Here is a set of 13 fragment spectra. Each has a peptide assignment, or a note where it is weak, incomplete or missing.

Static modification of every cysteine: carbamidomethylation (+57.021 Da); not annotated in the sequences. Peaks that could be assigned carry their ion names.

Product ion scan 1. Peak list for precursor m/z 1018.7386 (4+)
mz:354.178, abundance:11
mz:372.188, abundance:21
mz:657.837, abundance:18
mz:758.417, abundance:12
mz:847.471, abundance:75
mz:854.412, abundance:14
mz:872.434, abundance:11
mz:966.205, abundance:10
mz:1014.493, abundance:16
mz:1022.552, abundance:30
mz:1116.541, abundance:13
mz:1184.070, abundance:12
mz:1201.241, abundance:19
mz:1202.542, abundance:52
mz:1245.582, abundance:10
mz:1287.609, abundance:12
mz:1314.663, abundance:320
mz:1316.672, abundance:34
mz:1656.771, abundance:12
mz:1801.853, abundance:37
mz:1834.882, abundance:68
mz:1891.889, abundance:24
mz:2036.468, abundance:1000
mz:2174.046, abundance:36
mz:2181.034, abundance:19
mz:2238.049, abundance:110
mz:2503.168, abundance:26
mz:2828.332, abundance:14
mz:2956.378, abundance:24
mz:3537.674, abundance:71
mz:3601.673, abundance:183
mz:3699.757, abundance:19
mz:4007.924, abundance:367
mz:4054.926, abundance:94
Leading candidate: no peptide assigned

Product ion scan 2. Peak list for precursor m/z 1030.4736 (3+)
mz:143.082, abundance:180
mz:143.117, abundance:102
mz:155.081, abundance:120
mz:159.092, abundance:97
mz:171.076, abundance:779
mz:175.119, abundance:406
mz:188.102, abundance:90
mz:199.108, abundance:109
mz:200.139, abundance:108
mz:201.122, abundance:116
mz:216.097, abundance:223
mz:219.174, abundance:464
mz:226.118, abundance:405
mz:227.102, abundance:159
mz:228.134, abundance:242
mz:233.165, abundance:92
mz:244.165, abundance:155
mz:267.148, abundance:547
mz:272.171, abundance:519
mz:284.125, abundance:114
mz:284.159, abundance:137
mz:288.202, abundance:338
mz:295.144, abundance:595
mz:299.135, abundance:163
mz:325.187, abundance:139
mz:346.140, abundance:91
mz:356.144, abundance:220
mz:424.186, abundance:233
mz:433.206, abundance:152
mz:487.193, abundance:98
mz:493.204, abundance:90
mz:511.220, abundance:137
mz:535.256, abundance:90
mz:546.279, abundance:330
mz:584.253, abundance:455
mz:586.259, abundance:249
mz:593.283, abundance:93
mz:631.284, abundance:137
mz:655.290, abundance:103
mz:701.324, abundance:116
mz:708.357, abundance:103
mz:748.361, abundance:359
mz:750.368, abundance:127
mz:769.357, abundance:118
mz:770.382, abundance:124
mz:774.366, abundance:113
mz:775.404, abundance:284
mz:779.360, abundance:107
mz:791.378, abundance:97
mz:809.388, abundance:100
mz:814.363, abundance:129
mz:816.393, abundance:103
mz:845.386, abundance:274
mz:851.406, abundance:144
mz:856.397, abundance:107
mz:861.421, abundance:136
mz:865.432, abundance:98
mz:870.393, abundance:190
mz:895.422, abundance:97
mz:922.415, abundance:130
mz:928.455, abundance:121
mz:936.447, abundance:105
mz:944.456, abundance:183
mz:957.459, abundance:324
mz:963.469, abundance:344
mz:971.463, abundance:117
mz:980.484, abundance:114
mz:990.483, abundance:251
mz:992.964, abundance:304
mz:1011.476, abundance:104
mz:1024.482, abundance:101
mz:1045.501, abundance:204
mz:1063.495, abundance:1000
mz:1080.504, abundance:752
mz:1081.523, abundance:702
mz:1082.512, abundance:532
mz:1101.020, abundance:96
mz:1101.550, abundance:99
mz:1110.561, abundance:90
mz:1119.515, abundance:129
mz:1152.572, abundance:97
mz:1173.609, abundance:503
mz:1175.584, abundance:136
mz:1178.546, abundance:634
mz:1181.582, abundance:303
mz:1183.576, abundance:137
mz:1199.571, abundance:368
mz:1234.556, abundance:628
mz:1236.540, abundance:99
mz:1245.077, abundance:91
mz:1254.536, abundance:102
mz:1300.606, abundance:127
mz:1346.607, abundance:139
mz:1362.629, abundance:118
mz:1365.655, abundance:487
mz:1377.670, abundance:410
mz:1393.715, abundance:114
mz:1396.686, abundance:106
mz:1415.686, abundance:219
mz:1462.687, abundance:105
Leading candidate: unidentified

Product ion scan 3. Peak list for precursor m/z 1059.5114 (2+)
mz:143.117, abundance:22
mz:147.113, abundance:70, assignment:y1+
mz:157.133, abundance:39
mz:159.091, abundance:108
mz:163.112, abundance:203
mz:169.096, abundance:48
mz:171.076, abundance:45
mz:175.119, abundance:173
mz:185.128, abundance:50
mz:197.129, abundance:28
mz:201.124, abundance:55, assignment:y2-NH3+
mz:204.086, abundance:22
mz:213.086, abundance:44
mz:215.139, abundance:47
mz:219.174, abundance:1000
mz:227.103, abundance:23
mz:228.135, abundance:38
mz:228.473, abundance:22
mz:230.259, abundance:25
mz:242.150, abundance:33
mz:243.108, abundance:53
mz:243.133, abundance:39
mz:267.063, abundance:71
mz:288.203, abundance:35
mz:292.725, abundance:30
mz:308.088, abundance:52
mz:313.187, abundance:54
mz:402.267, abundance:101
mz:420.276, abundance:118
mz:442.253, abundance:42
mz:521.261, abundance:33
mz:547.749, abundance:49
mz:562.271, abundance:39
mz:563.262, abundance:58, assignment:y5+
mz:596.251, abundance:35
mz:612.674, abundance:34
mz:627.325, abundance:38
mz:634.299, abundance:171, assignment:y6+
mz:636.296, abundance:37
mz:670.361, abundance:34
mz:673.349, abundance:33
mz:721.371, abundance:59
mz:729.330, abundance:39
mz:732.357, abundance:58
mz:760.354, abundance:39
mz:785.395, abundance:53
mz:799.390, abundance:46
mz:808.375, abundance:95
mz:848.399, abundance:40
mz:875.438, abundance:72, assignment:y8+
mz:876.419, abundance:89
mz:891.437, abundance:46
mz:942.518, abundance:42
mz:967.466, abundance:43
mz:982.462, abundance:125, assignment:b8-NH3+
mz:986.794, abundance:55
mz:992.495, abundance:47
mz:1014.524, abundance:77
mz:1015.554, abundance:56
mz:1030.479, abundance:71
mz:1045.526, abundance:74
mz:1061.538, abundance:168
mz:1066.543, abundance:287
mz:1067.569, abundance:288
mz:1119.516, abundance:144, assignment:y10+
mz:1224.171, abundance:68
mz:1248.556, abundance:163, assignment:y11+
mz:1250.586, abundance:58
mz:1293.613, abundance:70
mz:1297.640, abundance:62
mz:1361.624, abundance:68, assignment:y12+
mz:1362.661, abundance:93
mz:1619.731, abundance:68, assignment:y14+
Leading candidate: RTQLEELEDELQATEDAK (prob. 70%)

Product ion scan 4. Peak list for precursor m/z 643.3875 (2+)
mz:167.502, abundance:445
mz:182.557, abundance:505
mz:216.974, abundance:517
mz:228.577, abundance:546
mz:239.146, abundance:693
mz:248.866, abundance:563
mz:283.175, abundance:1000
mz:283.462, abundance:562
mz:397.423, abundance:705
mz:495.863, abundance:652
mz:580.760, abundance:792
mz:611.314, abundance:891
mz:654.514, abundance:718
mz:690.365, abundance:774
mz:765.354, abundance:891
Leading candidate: none found

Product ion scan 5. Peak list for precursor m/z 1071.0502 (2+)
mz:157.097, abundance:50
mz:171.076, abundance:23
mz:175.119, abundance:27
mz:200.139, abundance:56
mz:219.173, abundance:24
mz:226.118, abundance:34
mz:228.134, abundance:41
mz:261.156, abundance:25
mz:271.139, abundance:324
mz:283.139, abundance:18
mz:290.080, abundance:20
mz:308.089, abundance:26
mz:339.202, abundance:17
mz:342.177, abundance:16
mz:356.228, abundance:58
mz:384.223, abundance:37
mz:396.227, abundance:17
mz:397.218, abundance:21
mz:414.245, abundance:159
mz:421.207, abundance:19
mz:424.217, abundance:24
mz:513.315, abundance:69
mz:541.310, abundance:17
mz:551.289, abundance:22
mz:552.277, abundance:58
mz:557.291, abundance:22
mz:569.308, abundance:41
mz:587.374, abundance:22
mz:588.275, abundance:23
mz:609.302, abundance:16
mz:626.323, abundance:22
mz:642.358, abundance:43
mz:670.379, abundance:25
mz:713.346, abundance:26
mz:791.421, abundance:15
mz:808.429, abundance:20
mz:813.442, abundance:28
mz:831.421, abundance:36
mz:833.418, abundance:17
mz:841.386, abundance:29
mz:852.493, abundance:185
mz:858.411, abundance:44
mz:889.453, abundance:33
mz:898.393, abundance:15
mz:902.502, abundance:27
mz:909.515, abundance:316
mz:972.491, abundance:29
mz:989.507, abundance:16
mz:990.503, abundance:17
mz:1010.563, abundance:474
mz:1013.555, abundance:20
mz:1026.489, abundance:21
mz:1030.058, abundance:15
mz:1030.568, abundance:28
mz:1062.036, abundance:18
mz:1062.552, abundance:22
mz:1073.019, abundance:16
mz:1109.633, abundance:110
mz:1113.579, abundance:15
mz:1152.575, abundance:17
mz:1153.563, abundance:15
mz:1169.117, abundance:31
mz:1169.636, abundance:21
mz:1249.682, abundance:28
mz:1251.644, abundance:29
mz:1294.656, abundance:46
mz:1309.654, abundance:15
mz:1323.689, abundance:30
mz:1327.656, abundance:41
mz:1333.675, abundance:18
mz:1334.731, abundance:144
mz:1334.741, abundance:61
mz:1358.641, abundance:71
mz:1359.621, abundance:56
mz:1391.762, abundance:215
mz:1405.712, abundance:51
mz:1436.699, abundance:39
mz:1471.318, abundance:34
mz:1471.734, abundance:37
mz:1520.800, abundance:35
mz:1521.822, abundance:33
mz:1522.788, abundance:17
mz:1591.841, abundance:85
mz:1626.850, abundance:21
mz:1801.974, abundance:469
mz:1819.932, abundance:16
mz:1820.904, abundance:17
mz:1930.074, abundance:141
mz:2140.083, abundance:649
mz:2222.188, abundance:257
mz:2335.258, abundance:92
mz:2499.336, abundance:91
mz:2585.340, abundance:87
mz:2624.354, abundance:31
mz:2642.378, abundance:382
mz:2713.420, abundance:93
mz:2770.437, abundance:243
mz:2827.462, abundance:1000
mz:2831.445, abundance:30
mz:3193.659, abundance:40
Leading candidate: no reliable match

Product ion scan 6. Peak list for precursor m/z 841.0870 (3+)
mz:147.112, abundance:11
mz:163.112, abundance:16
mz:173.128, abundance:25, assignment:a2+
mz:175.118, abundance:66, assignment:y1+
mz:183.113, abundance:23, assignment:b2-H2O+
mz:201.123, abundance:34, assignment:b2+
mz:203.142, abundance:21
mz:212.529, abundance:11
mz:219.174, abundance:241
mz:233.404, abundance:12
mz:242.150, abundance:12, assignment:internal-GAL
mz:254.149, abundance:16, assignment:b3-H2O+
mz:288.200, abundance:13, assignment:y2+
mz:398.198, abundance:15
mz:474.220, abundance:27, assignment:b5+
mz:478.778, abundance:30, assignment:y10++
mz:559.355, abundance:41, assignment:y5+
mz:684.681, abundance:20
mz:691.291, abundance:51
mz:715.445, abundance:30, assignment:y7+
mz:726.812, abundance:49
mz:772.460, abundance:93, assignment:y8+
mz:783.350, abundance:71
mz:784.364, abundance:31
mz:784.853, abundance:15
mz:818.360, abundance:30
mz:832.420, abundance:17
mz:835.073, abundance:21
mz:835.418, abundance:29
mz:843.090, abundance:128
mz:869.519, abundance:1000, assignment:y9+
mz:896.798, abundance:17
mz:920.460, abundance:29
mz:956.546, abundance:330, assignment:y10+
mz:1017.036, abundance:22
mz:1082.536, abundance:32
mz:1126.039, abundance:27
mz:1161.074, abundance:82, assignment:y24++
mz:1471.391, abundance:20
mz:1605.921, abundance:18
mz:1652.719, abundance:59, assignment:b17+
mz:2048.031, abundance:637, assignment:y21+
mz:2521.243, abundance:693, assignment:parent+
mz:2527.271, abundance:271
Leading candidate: VTASDPLDTLGSEGALSPGGVASLLR with a calcium ion in place of two protons (+37.947 Da) (unlocalised) (prob. 40%)

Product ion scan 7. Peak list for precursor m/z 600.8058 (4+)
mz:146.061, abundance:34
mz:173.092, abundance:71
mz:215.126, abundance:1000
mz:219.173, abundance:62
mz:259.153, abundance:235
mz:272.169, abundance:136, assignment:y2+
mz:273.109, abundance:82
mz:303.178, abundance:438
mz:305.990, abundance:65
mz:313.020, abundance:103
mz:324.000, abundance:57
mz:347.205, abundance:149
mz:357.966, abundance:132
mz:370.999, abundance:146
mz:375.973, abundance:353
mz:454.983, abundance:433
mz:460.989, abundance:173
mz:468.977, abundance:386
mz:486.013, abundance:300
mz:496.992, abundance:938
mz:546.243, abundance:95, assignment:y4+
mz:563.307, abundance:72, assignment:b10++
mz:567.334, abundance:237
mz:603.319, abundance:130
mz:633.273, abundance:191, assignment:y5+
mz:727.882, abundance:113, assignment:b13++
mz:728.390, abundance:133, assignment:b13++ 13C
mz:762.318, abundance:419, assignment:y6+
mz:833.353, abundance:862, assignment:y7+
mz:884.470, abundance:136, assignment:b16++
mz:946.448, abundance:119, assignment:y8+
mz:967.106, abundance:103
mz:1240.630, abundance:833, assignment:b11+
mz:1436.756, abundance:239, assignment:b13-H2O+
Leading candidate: M(+15.99)RD(-18.01)VVLSIVNDLTIAESNCPR (prob. 20%); else M(+15.99)RDVVLS(-18.01)IVNDLTIAESNCPR (prob. 10%); else M(+15.99)RDVVLSIVND(-18.01)LTIAESNCPR (prob. 5%)
The site of the modification is ambiguous.

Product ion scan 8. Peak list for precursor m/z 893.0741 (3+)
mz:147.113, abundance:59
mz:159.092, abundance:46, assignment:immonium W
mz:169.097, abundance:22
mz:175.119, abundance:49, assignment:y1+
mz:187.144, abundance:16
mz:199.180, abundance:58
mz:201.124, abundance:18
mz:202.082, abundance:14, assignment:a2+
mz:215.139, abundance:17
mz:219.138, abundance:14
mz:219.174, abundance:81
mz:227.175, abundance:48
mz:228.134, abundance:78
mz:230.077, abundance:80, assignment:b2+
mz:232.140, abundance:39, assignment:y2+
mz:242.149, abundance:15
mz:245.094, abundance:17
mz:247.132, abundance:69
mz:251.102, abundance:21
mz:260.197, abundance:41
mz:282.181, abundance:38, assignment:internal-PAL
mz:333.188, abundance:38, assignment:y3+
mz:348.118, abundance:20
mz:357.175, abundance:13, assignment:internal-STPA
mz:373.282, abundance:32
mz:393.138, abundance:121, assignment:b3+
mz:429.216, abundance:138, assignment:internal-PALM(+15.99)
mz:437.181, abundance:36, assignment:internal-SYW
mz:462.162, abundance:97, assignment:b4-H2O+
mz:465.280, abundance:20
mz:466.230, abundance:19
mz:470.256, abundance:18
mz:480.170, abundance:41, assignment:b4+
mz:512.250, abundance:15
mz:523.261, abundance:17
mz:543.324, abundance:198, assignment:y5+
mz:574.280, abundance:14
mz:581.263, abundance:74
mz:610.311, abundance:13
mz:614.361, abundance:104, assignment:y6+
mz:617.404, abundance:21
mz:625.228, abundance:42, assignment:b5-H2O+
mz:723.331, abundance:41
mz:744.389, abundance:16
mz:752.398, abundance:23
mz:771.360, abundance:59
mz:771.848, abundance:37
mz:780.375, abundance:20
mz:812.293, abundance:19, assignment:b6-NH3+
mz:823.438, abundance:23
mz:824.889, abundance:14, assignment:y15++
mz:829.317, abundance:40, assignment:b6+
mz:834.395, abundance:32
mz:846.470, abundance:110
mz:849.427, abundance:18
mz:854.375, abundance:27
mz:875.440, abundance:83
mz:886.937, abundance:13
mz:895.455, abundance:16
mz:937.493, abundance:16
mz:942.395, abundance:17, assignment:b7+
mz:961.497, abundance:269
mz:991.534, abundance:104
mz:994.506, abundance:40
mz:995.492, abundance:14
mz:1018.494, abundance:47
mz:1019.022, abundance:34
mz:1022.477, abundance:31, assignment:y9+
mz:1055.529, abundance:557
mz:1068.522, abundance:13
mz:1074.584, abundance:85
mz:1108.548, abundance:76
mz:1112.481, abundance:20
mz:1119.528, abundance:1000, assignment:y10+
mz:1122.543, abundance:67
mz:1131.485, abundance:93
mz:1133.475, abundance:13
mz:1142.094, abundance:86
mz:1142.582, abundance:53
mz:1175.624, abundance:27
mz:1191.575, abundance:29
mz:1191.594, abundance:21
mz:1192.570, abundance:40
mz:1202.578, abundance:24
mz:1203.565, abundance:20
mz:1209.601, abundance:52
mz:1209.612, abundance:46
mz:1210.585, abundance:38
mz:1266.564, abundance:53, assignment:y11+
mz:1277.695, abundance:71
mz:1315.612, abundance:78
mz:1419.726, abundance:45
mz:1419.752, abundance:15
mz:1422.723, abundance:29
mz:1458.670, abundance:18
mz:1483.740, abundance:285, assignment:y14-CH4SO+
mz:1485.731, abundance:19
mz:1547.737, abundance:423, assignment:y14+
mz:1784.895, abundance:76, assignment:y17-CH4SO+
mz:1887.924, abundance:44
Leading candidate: NDYSYWLSTPALM(+15.99)PM(+31.99)NMAPITGR (prob. 85%)

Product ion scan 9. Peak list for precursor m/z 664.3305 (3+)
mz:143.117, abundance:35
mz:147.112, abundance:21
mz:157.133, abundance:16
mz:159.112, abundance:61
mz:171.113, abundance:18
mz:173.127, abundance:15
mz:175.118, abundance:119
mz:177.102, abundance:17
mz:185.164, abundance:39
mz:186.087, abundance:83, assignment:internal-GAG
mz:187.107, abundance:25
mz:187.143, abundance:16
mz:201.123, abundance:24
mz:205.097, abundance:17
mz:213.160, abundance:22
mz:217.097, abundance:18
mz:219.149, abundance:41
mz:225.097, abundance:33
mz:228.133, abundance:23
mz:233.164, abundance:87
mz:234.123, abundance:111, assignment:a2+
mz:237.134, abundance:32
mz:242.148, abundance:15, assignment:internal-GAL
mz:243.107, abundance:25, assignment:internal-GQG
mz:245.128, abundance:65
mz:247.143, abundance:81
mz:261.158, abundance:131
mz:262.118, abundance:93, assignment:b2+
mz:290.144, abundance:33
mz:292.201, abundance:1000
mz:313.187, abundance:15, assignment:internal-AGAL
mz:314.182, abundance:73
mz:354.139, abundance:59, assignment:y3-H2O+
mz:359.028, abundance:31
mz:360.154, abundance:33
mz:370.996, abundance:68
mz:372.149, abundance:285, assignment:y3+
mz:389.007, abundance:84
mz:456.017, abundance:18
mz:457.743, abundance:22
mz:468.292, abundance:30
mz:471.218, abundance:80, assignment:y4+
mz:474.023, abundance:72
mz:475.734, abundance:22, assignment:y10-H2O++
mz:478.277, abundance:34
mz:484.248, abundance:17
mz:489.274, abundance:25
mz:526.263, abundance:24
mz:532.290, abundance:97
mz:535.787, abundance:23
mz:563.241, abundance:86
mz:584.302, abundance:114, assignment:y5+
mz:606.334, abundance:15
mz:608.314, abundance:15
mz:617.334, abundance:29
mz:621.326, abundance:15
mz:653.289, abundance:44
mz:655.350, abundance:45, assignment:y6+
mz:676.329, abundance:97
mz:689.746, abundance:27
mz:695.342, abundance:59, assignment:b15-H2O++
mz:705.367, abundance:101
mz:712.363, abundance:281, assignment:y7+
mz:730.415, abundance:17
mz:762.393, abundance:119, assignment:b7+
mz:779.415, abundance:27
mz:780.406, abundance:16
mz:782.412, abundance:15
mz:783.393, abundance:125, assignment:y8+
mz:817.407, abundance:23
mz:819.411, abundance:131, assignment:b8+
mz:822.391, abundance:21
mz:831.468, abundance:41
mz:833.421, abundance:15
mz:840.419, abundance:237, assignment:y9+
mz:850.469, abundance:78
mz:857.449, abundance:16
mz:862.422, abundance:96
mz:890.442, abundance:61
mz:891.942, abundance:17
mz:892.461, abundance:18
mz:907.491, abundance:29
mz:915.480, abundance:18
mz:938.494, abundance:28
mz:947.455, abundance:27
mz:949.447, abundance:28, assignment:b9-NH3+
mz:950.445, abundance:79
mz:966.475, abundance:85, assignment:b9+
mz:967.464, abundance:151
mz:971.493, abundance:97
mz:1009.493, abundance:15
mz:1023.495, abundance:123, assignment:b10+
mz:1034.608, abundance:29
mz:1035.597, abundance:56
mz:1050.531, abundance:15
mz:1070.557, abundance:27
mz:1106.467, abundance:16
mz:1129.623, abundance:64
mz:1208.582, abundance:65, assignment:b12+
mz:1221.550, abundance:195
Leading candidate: NFGPK(+14.02)GFGFGQGAGALVHSE (prob. 80%)

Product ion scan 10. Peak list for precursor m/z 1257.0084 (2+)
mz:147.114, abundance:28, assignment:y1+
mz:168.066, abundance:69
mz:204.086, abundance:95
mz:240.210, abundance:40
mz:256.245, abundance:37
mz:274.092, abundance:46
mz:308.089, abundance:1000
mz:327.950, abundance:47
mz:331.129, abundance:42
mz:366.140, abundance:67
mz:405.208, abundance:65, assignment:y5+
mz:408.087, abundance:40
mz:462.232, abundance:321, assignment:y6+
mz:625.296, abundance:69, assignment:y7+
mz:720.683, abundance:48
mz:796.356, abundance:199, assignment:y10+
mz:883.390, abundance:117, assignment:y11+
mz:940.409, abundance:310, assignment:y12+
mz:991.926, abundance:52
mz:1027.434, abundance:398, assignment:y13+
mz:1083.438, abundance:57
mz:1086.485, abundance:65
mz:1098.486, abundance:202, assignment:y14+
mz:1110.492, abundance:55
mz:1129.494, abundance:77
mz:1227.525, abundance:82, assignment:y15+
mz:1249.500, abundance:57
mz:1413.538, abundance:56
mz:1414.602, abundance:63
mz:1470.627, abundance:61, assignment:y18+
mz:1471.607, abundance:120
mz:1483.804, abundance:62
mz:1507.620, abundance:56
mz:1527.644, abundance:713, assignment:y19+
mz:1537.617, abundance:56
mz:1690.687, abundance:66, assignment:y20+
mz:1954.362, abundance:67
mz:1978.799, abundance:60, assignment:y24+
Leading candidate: SGFGGESGGSYGGGEEASGSGGGYGGGSGK (prob. 90%)

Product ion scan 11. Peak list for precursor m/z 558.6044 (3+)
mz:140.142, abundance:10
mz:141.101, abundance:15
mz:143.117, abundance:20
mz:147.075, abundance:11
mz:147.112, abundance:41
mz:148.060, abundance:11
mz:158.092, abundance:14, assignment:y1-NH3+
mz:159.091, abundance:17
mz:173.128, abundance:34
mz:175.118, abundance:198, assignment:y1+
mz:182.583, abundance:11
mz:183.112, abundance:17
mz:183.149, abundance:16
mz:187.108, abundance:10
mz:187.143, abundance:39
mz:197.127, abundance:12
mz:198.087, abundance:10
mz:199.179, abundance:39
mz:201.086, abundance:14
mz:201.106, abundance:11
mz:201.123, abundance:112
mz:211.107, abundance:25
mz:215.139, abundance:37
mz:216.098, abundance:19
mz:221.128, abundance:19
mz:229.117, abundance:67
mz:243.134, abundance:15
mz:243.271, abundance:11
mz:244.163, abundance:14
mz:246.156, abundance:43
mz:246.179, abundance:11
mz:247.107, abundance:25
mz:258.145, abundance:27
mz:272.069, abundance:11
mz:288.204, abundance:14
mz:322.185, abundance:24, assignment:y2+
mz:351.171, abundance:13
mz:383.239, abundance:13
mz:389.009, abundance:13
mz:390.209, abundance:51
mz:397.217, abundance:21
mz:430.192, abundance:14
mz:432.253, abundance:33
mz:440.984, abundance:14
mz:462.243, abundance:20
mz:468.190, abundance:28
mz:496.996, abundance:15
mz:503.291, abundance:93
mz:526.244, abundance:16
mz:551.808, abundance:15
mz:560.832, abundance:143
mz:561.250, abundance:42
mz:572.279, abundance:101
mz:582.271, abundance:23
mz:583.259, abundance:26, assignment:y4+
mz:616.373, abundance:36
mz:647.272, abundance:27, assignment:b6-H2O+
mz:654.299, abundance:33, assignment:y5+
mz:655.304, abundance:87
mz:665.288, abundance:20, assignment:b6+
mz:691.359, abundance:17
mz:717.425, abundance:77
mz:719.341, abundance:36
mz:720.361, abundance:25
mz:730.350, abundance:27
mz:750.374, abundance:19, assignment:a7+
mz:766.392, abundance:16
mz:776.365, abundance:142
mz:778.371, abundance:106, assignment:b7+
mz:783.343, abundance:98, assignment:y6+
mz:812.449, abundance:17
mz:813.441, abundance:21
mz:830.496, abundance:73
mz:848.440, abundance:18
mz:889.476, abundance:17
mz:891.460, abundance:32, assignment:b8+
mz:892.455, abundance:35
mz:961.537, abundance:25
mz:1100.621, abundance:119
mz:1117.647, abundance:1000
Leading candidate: K(+14.02)CSTSSLLEACTFR (prob. 90%)

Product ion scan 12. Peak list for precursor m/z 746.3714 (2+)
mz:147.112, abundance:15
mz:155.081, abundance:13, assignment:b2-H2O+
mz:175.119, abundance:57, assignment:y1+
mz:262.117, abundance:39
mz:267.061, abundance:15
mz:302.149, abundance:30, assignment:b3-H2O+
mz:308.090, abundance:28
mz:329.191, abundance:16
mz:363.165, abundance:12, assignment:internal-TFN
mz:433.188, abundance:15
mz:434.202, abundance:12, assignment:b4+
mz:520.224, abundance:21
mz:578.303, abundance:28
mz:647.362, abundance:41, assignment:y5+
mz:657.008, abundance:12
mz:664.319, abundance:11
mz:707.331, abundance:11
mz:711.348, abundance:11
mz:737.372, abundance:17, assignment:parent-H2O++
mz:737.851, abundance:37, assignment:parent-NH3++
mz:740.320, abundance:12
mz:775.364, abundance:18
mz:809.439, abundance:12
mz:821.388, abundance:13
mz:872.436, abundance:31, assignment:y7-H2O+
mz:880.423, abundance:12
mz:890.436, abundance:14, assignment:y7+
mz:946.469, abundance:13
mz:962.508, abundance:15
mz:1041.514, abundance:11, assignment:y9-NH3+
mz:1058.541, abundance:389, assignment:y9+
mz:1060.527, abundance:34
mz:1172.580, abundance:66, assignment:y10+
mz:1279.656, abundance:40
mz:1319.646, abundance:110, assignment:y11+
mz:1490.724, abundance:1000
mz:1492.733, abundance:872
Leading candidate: ATFNPAQDK(+14.02)CGIR (prob. 85%)

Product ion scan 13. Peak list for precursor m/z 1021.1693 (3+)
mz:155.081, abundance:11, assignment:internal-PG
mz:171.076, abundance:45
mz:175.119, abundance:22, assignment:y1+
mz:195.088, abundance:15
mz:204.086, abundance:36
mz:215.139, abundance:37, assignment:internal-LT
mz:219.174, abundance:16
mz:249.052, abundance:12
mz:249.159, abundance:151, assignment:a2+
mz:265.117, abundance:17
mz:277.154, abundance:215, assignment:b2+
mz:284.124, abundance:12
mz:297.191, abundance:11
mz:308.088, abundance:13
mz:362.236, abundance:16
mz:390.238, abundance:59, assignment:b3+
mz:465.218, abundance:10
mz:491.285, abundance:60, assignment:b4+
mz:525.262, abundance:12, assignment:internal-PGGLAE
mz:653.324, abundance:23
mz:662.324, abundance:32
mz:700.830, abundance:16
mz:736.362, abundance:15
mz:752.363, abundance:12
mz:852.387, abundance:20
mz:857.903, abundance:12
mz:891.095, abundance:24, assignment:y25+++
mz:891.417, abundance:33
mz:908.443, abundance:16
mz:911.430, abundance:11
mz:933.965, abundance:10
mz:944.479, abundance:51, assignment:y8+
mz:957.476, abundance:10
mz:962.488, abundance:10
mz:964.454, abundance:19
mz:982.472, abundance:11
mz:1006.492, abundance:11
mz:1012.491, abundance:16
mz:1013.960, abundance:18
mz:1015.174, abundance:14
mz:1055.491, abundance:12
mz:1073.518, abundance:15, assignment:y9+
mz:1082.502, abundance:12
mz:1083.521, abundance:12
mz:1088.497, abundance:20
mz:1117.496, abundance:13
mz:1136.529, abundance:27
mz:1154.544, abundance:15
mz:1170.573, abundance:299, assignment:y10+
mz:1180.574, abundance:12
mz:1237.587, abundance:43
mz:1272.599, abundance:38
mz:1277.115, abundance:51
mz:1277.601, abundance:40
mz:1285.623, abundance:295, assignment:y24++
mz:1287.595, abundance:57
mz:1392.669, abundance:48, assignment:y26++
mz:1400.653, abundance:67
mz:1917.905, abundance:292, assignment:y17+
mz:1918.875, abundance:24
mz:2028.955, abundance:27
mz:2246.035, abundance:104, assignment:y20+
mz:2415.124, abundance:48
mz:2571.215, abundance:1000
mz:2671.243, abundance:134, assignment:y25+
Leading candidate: YILTPGGLAEQPGQAEHQPESPLNETQR picked at isotope +1 (prob. 40%); else YILTPGGLAEQPGQAEHQ(+0.98)PESPLNETQR (prob. 15%); else YILTPGGLAEQPGQ(+0.98)AEHQPESPLNETQR (prob. 15%); else YILTPGGLAEQ(+0.98)PGQAEHQPESPLNETQR (prob. 15%)

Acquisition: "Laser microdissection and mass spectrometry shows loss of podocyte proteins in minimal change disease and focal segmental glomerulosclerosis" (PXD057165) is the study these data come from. The sample derives from Homo sapiens. The proteins were cleaved with trypsin. The peptides were measured on Q Exactive.